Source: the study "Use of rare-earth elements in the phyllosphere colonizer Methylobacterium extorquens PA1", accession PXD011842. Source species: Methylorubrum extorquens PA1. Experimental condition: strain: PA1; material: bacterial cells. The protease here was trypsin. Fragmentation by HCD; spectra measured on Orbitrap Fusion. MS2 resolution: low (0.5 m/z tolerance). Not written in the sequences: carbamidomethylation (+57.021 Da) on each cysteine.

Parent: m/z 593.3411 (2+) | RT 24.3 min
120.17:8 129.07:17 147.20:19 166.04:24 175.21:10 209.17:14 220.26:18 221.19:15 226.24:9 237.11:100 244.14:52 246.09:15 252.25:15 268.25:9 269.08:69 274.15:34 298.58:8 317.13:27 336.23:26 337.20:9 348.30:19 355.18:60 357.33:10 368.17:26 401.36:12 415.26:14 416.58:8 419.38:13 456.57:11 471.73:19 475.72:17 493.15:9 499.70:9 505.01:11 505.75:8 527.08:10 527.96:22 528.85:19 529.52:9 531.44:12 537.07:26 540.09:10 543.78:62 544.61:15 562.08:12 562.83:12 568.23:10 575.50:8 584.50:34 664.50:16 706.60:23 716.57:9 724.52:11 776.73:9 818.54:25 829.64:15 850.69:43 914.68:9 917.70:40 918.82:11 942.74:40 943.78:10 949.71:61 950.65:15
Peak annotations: 147.20 -> y1 | 244.14 -> y2 | 357.33 -> y3 | 664.50 -> y6 | 850.69 -> y8 | 949.71 -> y9 | 543.78 -> y10^2 | 237.11 -> b2 | 336.23 -> b3 | 716.57 -> b7 | 829.64 -> b8 | 942.74 -> b9 | 226.24 -> y2-H2O | 209.17 -> a2 | 584.50 -> prec-H2O^2 | 943.78 -> b9+i | 950.65 -> y9+i
Likeliest peptide: VHVGEHGILPK
Est. probability: 99%
Modified residues: none
Precursor error: +0.9 ppm
Share of listed intensity explained: 40%
Cleavages seen: 8 of 10
Order not shown by the fragments: G4-E5, H6-G7